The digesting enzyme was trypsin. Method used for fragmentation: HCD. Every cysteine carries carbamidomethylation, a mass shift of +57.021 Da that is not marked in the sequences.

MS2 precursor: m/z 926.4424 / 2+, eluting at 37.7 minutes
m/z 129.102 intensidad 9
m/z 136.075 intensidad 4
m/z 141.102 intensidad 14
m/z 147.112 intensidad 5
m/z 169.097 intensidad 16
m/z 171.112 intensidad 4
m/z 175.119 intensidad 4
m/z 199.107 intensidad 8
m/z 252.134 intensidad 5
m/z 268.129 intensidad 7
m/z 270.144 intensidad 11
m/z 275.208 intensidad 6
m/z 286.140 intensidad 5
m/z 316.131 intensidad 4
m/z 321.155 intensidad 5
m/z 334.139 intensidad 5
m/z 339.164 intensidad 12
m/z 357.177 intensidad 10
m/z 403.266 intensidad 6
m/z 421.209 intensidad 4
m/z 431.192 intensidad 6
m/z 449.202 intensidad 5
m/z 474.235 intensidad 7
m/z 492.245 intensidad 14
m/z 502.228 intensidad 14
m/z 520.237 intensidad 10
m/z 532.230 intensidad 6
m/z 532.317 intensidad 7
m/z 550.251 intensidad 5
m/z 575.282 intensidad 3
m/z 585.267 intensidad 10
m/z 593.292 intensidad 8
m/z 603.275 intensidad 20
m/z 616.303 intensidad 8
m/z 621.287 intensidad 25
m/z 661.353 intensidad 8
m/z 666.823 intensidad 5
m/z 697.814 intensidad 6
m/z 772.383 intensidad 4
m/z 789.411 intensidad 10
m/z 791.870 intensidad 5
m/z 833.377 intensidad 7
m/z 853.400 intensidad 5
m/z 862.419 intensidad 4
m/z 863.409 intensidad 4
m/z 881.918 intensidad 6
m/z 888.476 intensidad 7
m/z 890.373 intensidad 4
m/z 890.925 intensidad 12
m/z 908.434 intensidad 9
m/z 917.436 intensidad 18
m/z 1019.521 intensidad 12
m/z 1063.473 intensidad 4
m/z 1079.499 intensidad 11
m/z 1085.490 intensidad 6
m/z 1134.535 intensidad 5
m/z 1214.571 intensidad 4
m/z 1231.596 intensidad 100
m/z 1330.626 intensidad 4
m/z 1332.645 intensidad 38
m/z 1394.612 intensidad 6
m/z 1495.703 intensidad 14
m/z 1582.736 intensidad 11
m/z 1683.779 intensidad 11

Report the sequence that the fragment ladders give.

The precursor's neutral mass is 1850.870 Da, given m/z 926.4424 and charge 2+.

y series read C-terminus first; origin at water plus a proton (19.018):
y1 147.112: +128.094 = K
y2 275.208: +128.096 = K
y3 403.266: +128.058 = Q
y5 661.353: +258.087 = a gap consistent with E + E
y6 789.411: +128.058 = Q
y7 888.476: +99.065 = V
y8 1019.521: +131.045 = M
y9 1134.535: +115.014 = D
y10 1231.596: +97.061 = P
y11 1332.645: +101.049 = T
y12 1495.703: +163.058 = Y
y13 1582.736: +87.033 = S
y14 1683.779: +101.043 = T
Last y ion to whole peptide (MH+): 168.10 = a gap that could be A + P

b ions, from the N-terminus, starting at a proton (1.007):
b2 169.097: +168.090 = a gap that could be A + P
b3 270.144: +101.047 = T
b4 357.177: +87.033 = S
b5 520.237: +163.060 = Y
b6 621.287: +101.050 = T
b8 833.377: +212.090 = a gap that could be D + P
b10 1063.473: +230.096 = a gap that could be E + T, or M + V

Together the steps give [168.090 Da]TSYTPDMVQ[258.087 Da]QKK, with each open stretch written as its mass.

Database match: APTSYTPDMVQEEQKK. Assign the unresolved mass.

- AP: calculated 168.090, observed 168.090
- EE: calculated 258.085, observed 258.087
Whole peptide: calculated 1850.872 Da, measured 1850.870.

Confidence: 0.99
Peak annotations: y1-H2O = 129.102, imm. Y = 136.075, a2 = 141.102, y1 = 147.112, b2 = 169.097, int PT-CO = 171.112, int PT = 199.107, b3-H2O = 252.134, int PTS-H2O = 268.129, b3 = 270.144, y2 = 275.208, int PTS = 286.140, b4-H2O = 339.164, b4 = 357.177, y3 = 403.266, int PTSY = 449.202, a5 = 492.245, b5-H2O = 502.228, b5 = 520.237, int PTSYT = 550.251, a6 = 593.292, b6-H2O = 603.275, y10++ = 616.303, b6 = 621.287, y5 = 661.353, y11++ = 666.823, y6-NH3 = 772.383, y6 = 789.411, y13++ = 791.870, b8 = 833.377, b15++ = 853.400, y15-H2O++ = 881.918, y7 = 888.476, y15++ = 890.925, p-H2O++ = 917.436, y8 = 1019.521, b10 = 1063.473, y9 = 1134.535, y10-NH3 = 1214.571, y10 = 1231.596, y11 = 1332.645, y12 = 1495.703, y13 = 1582.736, y14 = 1683.779